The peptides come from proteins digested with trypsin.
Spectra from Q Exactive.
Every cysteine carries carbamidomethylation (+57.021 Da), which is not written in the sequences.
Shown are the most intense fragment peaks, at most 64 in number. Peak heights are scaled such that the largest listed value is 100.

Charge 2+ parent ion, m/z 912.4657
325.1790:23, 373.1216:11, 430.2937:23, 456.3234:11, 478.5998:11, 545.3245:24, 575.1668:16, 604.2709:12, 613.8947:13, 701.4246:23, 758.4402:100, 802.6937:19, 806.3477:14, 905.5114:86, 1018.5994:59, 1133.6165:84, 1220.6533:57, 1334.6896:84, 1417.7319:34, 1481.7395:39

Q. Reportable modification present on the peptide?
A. Yes. What should be reported: oxidation on M4.

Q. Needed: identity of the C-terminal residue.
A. K = lysine.

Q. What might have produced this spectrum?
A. LTQM[+15.9949]NSDLFGGVDAIVK, secure, 99%

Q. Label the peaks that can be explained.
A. 545.3245 (y5) | 701.4246 (y7) | 758.4402 (y8) | 905.5114 (y9) | 1018.5994 (y10) | 1133.6165 (y11) | 1220.6533 (y12) | 1334.6896 (y13) | 1481.7395 (y14) | 604.2709 (b5) | 806.3477 (b7) | 1417.7319 (y14-CH4SO)